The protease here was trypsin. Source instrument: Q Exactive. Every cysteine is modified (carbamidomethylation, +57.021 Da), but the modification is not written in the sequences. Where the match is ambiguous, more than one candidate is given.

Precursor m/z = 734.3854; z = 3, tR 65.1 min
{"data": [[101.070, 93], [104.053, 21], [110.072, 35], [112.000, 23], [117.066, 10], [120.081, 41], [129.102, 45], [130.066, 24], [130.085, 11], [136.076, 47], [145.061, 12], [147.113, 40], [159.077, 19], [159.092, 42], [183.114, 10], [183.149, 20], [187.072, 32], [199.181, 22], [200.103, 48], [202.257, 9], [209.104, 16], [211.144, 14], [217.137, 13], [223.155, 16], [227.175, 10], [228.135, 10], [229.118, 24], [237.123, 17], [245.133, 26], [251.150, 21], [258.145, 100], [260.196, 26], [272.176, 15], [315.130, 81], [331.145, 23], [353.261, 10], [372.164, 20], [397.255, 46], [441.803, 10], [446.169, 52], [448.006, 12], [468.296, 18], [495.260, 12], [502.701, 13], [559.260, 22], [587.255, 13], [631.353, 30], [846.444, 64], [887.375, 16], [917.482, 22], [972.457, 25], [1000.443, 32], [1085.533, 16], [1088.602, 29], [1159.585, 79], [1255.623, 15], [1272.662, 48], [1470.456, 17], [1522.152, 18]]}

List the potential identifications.
SGLLDAQMILNQASQYAHIK
Assignment confidence: almost certain

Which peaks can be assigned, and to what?
147.11 y1 | 260.20 y2 | 397.26 y3 | 468.30 y4 | 631.35 y5 | 846.44 y7 | 917.48 y8 | 1159.59 y10 | 1272.66 y11 | 145.06 b2 | 258.15 b3 | 129.10 y1-18 | 130.09 y1-17 | 1255.62 y11-17 | 117.07 a2 | 315.13 internal DAQ | 331.15 internal AQM | 372.16 internal YAH | 446.17 internal DAQM | 101.07 immonium Q | 104.05 immonium M | 110.07 immonium H | 136.08 immonium Y

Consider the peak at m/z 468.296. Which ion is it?
The m/z 468.296 peak is y4, meaning the last 4 residues (AHIK), charge 1+.